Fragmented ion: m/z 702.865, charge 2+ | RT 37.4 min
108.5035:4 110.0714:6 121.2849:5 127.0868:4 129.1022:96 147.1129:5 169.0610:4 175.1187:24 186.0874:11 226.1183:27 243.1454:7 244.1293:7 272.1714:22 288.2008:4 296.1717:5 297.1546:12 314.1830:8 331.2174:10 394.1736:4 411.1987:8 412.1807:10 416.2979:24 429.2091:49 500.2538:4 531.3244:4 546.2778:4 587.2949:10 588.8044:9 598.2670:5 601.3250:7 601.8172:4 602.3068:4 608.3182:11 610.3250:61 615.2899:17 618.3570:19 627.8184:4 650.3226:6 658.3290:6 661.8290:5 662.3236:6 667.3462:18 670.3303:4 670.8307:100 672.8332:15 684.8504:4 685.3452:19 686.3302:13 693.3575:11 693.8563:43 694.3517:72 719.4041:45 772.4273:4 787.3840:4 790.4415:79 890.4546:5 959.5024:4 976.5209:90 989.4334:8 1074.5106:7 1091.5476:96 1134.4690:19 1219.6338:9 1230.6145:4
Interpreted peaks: y1 +R (175.1187), y2 +I (288.2008), y3 +K (416.2979), y4 +D (531.3244), y5 +S (618.3570), y6 +T (719.4041), y7 +A (790.4415), y8 +W (976.5209), y9 +D (1091.5476), y9++ (546.2778), y10 +K (1219.6338), y10++ (610.3250), y11++ +N (667.3462), b2 +AN (186.0874), b3 +K (314.1830), b4 +D (429.2091), b5 +W (615.2899), b6 +A (686.3302), b9 +TSD (989.4334), b11 +KI (1230.6145), y5-NH3 (601.3250), y7-H2O (772.4273), y8-NH3 (959.5024), y10-NH3++ (601.8172), b2-NH3 (169.0610), b3-H2O (296.1717), b3-NH3 (297.1546), b4-H2O (411.1987), b4-NH3 (412.1807), b5-NH3 (598.2670), a5 (587.2949), a6 (658.3290), prec-H2O++ (693.8563), prec-NH3++ (694.3517), NK internal (243.1454), KD internal (244.1293)
Interpretation: ANKDWATSDKIR 0.99
Monoisotopic mass: 1403.7157 Da | Intensity explained: 65% | Backbone bonds with an ion: 11 of 11 | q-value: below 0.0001 | Measured neutral mass: 1403.715 Da | Residues whose order the peaks leave open: none

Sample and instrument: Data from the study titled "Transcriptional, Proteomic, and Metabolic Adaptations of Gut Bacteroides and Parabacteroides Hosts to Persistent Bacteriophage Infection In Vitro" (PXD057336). enzyme=trypsin. Peptides were fragmented with HCD and the spectra were recorded on Orbitrap Exploris 480.